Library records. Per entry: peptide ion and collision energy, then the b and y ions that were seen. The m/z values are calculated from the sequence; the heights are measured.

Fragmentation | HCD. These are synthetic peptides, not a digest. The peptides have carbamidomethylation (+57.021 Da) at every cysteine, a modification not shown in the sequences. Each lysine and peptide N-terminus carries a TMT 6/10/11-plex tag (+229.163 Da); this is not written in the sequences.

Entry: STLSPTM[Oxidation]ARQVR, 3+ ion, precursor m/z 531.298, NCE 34
(175.119 100.0) <y1>
(274.187 6.9) <y2>
(279.677 4.2) <y4^2>
(315.196 26.4) <y5^2>
(317.202 15.3) <b1>
(402.246 15.3) <y3>
(418.250 22.2) <b2>
(439.237 4.2) <y7^2>
(487.764 5.6) <y8^2>
(587.822 8.3) <y10^2>
(595.824 6.9) <b9^2>
(618.366 100.0) <b4>
(638.346 11.1) <y11^2>
(659.853 12.5) <b10^2>
(709.387 33.3) <b11^2>
(816.466 8.3) <b6>

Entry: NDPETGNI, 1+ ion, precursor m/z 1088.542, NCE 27
(344.213 7.0) <b1>
(459.240 100.0) <b2>
(556.293 1.0) <b3>
(630.309 10.0) <y6>
(685.335 12.0) <b4>
(745.336 2.0) <y7>
(786.383 10.0) <b5>
(843.405 6.0) <b6>
(957.448 11.0) <b7>

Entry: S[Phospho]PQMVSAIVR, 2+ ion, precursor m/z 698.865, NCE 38
(175.119 79.0) <y1>
(274.187 9.0) <y2>
(387.271 5.0) <y3>
(397.169 74.0) <b1>
(458.309 7.0) <y4>
(500.784 4.0) <y9^2>
(545.341 17.0) <y5>
(622.280 8.0) <b3>
(644.409 17.0) <y6>
(753.320 10.0) <b4>
(775.449 19.0) <y7>
(852.389 5.0) <b5>
(903.508 9.0) <y8>
(1000.561 100.0) <y9>
(1010.458 3.0) <b7>

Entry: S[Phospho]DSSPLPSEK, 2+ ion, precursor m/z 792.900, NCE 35
(376.276 52.0) <y1>
(397.169 9.0) <b1>
(505.318 11.0) <y2>
(512.195 13.0) <b2>
(592.350 8.0) <y3>
(689.403 100.0) <y4>
(896.396 7.0) <b6>
(899.540 41.0) <y6>
(986.572 10.0) <y7>
(1073.604 15.0) <y8>
(1188.631 6.0) <y9>

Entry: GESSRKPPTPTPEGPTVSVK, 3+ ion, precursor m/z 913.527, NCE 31
(376.276 62.0) <y1>
(475.344 31.0) <y2>
(552.332 56.0) <b6^2>
(562.376 47.0) <y3>
(571.835 60.0) <y9^2>
(661.445 17.0) <y4>
(670.885 17.0) <y11^2>
(699.909 67.0) <b9^2>
(746.399 14.0) <b5>
(798.959 81.0) <b11^2>
(818.461 36.0) <y14^2>
(912.007 100.0) <b13^2>
(916.567 92.0) <y7>
(940.518 32.0) <b14^2>
(997.090 15.0) <y15^2>
(1039.568 16.0) <b16^2>
(1089.102 25.0) <b17^2>
(1132.618 31.0) <b18^2>
(1142.662 76.0) <y9>
(1162.173 20.0) <y18^2>
(1182.152 18.0) <b19^2>
(1340.762 35.0) <y11>
(1398.811 15.0) <b9>
(1635.916 16.0) <y14>

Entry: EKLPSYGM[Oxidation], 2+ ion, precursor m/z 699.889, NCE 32
(166.053 17.0) <y1>
(223.075 14.0) <y2>
(359.213 17.0) <b1>
(386.138 7.0) <y3>
(463.807 15.0) <b4^2>
(473.170 2.0) <y4>
(507.323 100.0) <b5^2>
(570.223 25.0) <y5>
(588.855 93.0) <b6^2>
(617.366 93.0) <b7^2>
(683.307 4.0) <y6>
(716.471 36.0) <b2>
(829.555 46.0) <b3>
(1013.640 12.0) <b5>
(1040.565 5.0) <y7>
(1233.724 6.0) <b7>

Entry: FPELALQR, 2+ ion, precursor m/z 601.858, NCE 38
(175.119 65.0) <y1>
(303.178 7.0) <y2>
(377.239 100.0) <b1>
(413.743 4.0) <y7^2>
(416.262 5.0) <y3>
(474.291 2.0) <b2>
(487.299 6.0) <y4>
(600.383 32.0) <y5>
(603.334 35.0) <b3>
(716.418 26.0) <b4>
(729.425 4.0) <y6>
(787.455 42.0) <b5>
(826.478 86.0) <y7>
(900.539 14.0) <b6>
(1028.598 7.0) <b7>

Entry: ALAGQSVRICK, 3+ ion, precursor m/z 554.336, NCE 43
(268.657 3.0) <y2^2>
(301.207 100.0) <b1>
(376.276 49.0) <y1>
(403.249 5.0) <y4^2>
(414.291 82.0) <b2>
(452.784 10.0) <y5^2>
(485.328 76.0) <b3>
(496.300 5.0) <y6^2>
(506.809 29.0) <b8^2>
(536.306 97.0) <y2>
(542.350 59.0) <b4>
(563.351 5.0) <b9^2>
(588.840 12.0) <y8^2>
(624.358 22.0) <y9^2>
(649.390 60.0) <y3>
(670.409 47.0) <b5>
(680.900 27.0) <y10^2>
(757.441 39.0) <b6>
(805.492 3.0) <y4>
(856.509 9.0) <b7>
(991.592 3.0) <y6>
(1176.672 6.0) <y8>
(1247.709 5.0) <y9>

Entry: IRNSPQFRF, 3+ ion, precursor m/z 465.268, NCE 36
(166.086 42.0) <y1>
(250.181 32.0) <b2^2>
(307.203 17.0) <b3^2>
(322.187 32.0) <y2>
(343.254 29.0) <b1>
(347.687 13.0) <y5^2>
(350.719 34.0) <b4^2>
(399.245 12.0) <b5^2>
(463.274 81.0) <b6^2>
(469.256 32.0) <y3>
(499.355 8.0) <b2>
(526.275 6.0) <y8^2>
(536.809 36.0) <b7^2>
(694.367 100.0) <y5>
(700.430 6.0) <b4>
(781.399 22.0) <y6>
(895.442 17.0) <y7>
(925.542 13.0) <b6>

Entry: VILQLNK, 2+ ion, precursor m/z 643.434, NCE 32
(329.239 100.0) <b1>
(366.234 1.0) <y4^2>
(376.276 25.0) <y1>
(442.323 75.0) <b2>
(490.319 44.0) <y2>
(555.407 48.0) <b3>
(603.403 47.0) <y3>
(683.465 45.0) <b4>
(731.461 51.0) <y4>
(796.549 25.0) <b5>
(844.545 65.0) <y5>
(910.592 11.0) <b6>
(957.629 72.0) <y6>

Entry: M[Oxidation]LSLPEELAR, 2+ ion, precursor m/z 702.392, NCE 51
(175.119 100.0) <y1>
(246.156 13.0) <y2>
(359.240 26.0) <y3>
(377.206 10.0) <b1>
(488.283 24.0) <y4>
(490.290 9.0) <b2>
(577.322 9.0) <b3>
(617.325 3.0) <y5>
(690.406 5.0) <b4>
(714.378 20.0) <y6>
(827.462 15.0) <y7>
(914.494 8.0) <y8>
(1027.578 5.0) <y9>

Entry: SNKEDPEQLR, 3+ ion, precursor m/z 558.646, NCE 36
(175.119 8.0) <y1>
(317.202 1.0) <b1>
(394.755 1.0) <b3^2>
(416.262 5.0) <y3>
(459.276 4.0) <b4^2>
(516.790 100.0) <b5^2>
(565.316 1.0) <b6^2>
(629.838 11.0) <b7^2>
(642.357 58.0) <y5>
(679.367 2.0) <y9^2>
(693.867 11.0) <b8^2>
(750.409 4.0) <b9^2>
(757.384 2.0) <y6>

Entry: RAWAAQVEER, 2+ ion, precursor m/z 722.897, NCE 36
(175.119 80.0) <y1>
(304.162 100.0) <y2>
(386.271 26.7) <b1>
(457.264 26.7) <b6^2>
(506.798 13.3) <b7^2>
(571.319 26.7) <b8^2>
(635.841 26.7) <b9^2>
(731.368 13.3) <y6>
(785.462 13.3) <b5>
(802.405 13.3) <y7>
(913.521 20.0) <b6>
(988.485 26.7) <y8>
(1012.589 13.3) <b7>
(1059.522 66.7) <y9>
(1141.632 66.7) <b8>
(1270.674 53.3) <b9>